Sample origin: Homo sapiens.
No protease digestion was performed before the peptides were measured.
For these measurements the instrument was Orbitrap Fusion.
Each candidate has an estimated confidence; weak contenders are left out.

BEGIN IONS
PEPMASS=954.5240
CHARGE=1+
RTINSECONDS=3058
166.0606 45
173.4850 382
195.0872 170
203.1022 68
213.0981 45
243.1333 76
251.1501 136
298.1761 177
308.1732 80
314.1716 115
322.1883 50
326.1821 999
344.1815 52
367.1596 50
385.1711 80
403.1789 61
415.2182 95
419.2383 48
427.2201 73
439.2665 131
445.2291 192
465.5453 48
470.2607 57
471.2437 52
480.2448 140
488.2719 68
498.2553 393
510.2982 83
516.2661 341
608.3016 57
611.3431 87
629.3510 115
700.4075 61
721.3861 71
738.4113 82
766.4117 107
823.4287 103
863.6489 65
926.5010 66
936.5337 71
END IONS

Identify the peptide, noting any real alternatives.
TTIEAIHGL (confidence 99%)

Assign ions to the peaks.
326.1821 y_3
439.2665 y_4
510.2982 y_5
203.1022 b_2
445.2291 b_4
516.2661 b_5
629.3510 b_6
766.4117 b_7
823.4287 b_8
308.1732 y_3-H2O
427.2201 b_4-H2O
498.2553 b_5-H2O
611.3431 b_6-H2O
488.2719 a_5
738.4113 a_7
195.0872 int(HG)
243.1333 int(IE)
251.1501 int(IH)
314.1716 int(IEA)
322.1883 int(AIH)
344.1815 int(TIE)
415.2182 int(TIEA)